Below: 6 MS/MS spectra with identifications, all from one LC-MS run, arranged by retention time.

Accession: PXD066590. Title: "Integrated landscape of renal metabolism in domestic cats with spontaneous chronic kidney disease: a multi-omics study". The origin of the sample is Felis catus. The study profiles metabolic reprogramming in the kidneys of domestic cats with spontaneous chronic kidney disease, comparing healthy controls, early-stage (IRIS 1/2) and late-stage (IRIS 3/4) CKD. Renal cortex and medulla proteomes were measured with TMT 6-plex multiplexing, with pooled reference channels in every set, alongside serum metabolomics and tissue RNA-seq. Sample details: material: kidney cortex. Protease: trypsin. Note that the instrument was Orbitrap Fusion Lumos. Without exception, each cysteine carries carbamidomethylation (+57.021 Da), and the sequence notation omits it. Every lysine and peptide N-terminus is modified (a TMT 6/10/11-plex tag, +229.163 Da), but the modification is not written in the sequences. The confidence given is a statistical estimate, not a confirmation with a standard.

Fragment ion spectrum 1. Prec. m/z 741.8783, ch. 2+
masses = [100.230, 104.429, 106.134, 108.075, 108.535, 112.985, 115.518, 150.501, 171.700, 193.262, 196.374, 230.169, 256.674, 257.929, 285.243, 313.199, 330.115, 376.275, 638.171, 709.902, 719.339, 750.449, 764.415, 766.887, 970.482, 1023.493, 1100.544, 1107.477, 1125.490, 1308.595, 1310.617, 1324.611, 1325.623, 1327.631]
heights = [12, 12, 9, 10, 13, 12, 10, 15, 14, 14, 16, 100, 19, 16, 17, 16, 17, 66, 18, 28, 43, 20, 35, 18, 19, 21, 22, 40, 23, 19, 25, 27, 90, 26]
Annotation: y1 = 376.275; y4 = 764.415; y7 = 1023.493; b5 = 719.339; b8 = 1107.477; intact tag = 230.169
Matches:
1) TEGSDLCDK: 90%
Formula: C55[13C]8H105N13[15N]2O23S; Monoisotopic mass: 1481.7438 Da; Backbone bonds with an ion: 3 of 8; From protein: Dolichyl-diphosphooligosaccharide--protein glycosyltransferase subunit 1 (RPN1, A0ABI7X044); Protein positions: 539-547; Species: Felis catus; Observed mass: 1481.742 Da; Order not fixed by the main ion series: T1-E2, G3-D5, L6-D8

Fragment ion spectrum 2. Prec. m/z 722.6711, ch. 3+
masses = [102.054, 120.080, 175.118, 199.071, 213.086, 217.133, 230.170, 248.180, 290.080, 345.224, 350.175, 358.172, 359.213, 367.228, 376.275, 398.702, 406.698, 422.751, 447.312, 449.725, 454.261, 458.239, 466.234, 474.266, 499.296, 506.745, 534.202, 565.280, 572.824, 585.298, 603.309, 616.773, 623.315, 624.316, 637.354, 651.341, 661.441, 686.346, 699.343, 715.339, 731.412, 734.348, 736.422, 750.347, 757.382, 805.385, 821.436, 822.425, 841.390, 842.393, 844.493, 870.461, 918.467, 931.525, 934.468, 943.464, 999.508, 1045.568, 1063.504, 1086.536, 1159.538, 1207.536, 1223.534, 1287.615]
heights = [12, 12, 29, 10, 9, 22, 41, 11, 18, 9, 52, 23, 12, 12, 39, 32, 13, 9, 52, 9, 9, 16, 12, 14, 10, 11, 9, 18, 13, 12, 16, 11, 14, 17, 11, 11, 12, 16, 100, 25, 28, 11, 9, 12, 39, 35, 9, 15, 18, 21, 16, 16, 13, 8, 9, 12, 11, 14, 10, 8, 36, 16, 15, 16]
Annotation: y1 = 175.118; y3 = 345.224; y4 = 474.266; y5 = 603.309; y6 = 750.347; y8 = 934.468; y9 = 1063.504; y10 = 1223.534; b1 = 367.228; b2 = 454.261; b3 = 585.298; b4 = 699.343; b4++ = 350.175; b5++ = 398.702; b6 = 943.464; b8++ = 616.773; y6-CH4SO = 686.346; y7-CH4SO = 757.382; y8-CH4SO = 870.461; y9-CH4SO = 999.508; y10-CH4SO = 1159.538; internal PFCE = 534.202; E immonium = 102.054; F immonium = 120.080; intact tag = 230.170
Matches:
1) HSMNPFCEIAM[+15.9949]EEAVR: 99%
Formula: C88[13C]4H145N24[15N]O29S3; Monoisotopic mass: 2164.9907 Da; Backbone bonds with an ion: 13 of 15; From protein: Electron transfer flavoprotein subunit beta (Etfb, M3VZA6); Protein positions: 36-51; Species: Felis catus; Observed mass: 2164.991 Da; Order not fixed by the main ion series: I9-A10, A14-V15

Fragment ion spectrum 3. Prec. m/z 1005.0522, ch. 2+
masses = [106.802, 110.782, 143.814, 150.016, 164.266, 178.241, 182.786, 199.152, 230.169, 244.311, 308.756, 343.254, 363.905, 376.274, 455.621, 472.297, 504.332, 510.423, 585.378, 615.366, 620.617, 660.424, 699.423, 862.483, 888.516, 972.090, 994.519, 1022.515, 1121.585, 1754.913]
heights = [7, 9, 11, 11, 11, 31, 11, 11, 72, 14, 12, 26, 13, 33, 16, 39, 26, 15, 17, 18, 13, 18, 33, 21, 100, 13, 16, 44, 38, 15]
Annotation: y1 = 376.274; y2 = 504.332; y4 = 660.424; y6 = 888.516; b1 = 343.254; b2 = 472.297; b3 = 585.378; b4 = 699.423; b5 = 862.483; b6 = 1022.515; b7 = 1121.585; a6 = 994.519; intact tag = 230.169
Matches:
1) LELNYCVPMGVQK: 99%
Formula: C84[13C]8H151N19[15N]2O24S2; Monoisotopic mass: 2008.0891 Da; Backbone bonds with an ion: 10 of 12; From protein: POTRA domain-containing protein (SAMM50, A0ABI7YEQ9); Protein positions: 440-452; Species: Felis catus; Observed mass: 2008.090 Da; Order not fixed by the main ion series: P8-M9, G10-V11

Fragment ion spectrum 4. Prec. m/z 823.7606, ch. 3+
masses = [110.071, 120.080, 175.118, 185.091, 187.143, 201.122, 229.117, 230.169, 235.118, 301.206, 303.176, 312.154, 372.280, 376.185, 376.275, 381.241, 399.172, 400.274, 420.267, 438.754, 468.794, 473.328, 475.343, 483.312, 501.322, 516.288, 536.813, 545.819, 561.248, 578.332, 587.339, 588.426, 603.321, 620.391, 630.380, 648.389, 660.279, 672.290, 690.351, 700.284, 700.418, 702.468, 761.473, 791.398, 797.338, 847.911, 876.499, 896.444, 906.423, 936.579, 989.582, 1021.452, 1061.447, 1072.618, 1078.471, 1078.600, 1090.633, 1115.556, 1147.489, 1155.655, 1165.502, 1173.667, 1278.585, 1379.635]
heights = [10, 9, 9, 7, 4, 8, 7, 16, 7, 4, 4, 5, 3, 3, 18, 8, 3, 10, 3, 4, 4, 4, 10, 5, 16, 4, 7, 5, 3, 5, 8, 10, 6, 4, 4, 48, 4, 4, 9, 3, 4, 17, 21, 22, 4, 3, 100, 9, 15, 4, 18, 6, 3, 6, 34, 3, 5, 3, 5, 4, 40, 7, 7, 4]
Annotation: y1 = 175.118; y2 = 303.176; y4 = 516.288; y5 = 603.321; y6 = 690.351; y7 = 791.398; y8 = 906.423; y9 = 1021.452; y10 = 1078.471; y11 = 1165.502; y12 = 1278.585; y13 = 1379.635; b1 = 301.206; b2 = 400.274; b3 = 501.322; b4 = 648.389; b5 = 761.473; b6 = 876.499; b7 = 989.582; b8 = 1090.633; y10-NH3 = 1061.447; y11-H2O = 1147.489; b3-H2O = 483.312; b4-H2O = 630.380; b8-H2O = 1072.618; b9-H2O = 1173.667; a2 = 372.280; a3 = 473.328; a4 = 620.391; internal VT = 201.122; internal ID = 229.117; internal FID = 376.185; F immonium = 120.080; intact tag = 230.169
Matches:
1) AVTFIDLTTLSGDDTSSNVQR: 99%
Formula: C102[13C]4H174N27[15N]O39; Monoisotopic mass: 2468.2598 Da; Backbone bonds with an ion: 19 of 20; From protein: deoxyribose-phosphate aldolase (DERA, A0ABI7Z4I7); Protein positions: 136-156; Species: Felis catus; Observed mass: 2468.260 Da; Order not fixed by the main ion series: N18-V19

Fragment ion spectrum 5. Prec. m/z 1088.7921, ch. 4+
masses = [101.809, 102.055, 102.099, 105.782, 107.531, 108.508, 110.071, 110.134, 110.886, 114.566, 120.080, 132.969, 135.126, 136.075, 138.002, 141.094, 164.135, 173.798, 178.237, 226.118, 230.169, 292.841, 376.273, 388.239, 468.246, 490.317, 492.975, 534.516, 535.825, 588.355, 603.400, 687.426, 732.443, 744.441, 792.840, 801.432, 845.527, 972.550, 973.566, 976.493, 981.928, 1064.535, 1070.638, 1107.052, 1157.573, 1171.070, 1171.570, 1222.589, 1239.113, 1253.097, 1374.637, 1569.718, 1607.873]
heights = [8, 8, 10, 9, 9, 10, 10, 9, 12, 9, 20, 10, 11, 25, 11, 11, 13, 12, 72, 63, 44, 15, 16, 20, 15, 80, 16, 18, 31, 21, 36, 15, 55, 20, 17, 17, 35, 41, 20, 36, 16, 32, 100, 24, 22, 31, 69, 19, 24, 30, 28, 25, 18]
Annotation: y1 = 376.273; y2 = 490.317; y3 = 603.400; y4 = 732.443; y5 = 845.527; y7 = 1070.638; y7++ = 535.825; y30+++ = 1222.589; b2 = 388.239; b4 = 588.355; b5 = 687.426; b6 = 744.441; b8 = 972.550; b19++ = 1171.070; b22++ = 1374.637; internal PQ = 226.118; internal PQIE = 468.246; E immonium = 102.055; F immonium = 120.080; Y immonium = 136.075; intact tag = 230.169; b19++ iso1 = 1171.570
Matches:
1) GTISVGIDATDLFDRYEEEYEDVSGSGFPQIEINK: 90%
Formula: C187[13C]8H297N43[15N]2O67; Monoisotopic mass: 4351.1426 Da; Backbone bonds with an ion: 13 of 34; From protein: J domain-containing protein (DNAJC11, A0ABI8A345); Protein positions: 127-161; Species: Felis catus; Observed mass: 4351.139 Da; Order not fixed by the main ion series: G1-T2, I3-S4, I7-D8, A9-E19, Y20-D22, V23-F28, P29-Q30

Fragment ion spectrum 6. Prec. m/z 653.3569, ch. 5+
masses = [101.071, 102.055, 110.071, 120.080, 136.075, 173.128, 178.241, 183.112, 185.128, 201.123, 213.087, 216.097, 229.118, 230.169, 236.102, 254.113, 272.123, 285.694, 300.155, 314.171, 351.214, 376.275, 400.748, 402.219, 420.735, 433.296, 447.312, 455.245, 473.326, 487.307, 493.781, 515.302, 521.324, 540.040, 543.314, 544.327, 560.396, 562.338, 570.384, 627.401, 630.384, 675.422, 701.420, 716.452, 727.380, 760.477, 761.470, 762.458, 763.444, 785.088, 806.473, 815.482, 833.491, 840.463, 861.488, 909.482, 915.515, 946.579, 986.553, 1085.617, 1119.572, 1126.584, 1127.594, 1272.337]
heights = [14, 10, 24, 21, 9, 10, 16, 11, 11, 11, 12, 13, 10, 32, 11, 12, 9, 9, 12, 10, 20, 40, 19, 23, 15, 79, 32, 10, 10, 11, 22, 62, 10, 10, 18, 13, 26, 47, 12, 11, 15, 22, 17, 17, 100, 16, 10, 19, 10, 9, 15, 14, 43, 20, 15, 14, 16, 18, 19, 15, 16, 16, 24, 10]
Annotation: y1 = 376.275; y2 = 433.296; y3 = 562.338; y4 = 675.422; y5 = 762.458; y6 = 833.491; y7 = 946.579; b2 = 402.219; b3 = 515.302; b5 = 727.380; b6 = 840.463; b9 = 1126.584; y3-H2O = 544.327; y6-H2O = 815.482; b7-H2O = 909.482; a3 = 487.307; internal LS-CO = 173.128; internal LS-H2O = 183.112; internal AL = 185.128; internal LS = 201.123; internal PD = 213.087; internal SQ = 216.097; internal DI = 229.118; internal PSS-H2O = 254.113; internal PSS = 272.123; internal LDA = 300.155; internal ALE = 314.171; Q immonium = 101.071; E immonium = 102.055; H immonium = 110.071; intact tag = 230.169
Matches:
1) GDIPDLSQAPSSLLDALEQHLASLEGK: 90%
Formula: C137[13C]8H238N34[15N]2O48; Monoisotopic mass: 3261.7498 Da; Backbone bonds with an ion: 12 of 26; From protein: ENTH domain-containing protein (PICALM, A0ABI7YYW7); Protein positions: 262-288; Species: Felis catus; Observed mass: 3261.748 Da; Order not fixed by the main ion series: G1-D2, P4-D5, S7-A9, P10-H20